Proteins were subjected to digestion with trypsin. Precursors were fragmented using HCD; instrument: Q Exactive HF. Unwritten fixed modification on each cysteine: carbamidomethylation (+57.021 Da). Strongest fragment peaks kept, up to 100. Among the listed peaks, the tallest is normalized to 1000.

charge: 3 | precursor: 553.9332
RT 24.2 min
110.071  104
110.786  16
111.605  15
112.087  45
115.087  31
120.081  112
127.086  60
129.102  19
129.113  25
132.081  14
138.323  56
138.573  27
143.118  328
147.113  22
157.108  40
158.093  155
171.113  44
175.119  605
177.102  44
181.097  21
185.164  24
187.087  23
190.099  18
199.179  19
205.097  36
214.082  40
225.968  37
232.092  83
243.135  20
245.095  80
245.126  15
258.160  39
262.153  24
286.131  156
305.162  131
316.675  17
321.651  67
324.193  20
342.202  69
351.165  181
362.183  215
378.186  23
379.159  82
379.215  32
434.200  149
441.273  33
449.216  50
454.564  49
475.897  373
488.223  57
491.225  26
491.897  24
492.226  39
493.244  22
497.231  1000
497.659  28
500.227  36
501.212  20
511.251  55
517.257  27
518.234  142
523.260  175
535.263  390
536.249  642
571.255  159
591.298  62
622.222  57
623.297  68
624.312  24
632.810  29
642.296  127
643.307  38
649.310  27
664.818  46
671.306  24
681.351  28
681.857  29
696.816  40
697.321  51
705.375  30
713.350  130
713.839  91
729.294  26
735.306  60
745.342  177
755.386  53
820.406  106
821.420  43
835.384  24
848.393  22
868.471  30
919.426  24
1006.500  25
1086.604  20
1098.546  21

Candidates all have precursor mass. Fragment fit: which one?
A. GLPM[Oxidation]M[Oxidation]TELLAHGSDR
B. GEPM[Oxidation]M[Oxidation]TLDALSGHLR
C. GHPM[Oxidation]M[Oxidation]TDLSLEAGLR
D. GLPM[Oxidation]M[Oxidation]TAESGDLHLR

Selected: A, GLPM[Oxidation]M[Oxidation]TELLAHGSDR. Matching b and y ions: 13 for A, 2 for B, 1 for C and 6 for D.

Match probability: 99%
Peaks accounted for: 175.119 [y_1 +R], 434.200 [y_4 +GSD], 571.255 [y_5 +H], 286.131 [y_5^2+], 642.296 [y_6 +A], 321.651 [y_6^2+], 755.386 [y_7 +L], 868.471 [y_8 +L], 1098.546 [y_10 +TE], 623.297 [y_11^2+ +M[Oxidation]], 696.816 [y_12^2+ +M[Oxidation]], 745.342 [y_13^2+ +P], 497.231 [y_13^3+], 171.113 [b_2 +GL], 157.108 [y_1-H2O], 158.093 [y_1-NH3], 591.298 [y_11-CH4SO^2+], 664.818 [y_12-CH4SO^2+], 143.118 [a_2], 622.222 [PM[Oxidation]M[Oxidation]TE internal], 735.306 [PM[Oxidation]M[Oxidation]TEL internal], 110.071 [imm(H)], 112.087 [imm(R-NH3)], 129.113 [imm(R)], 697.321 [y_12^2+ 13C]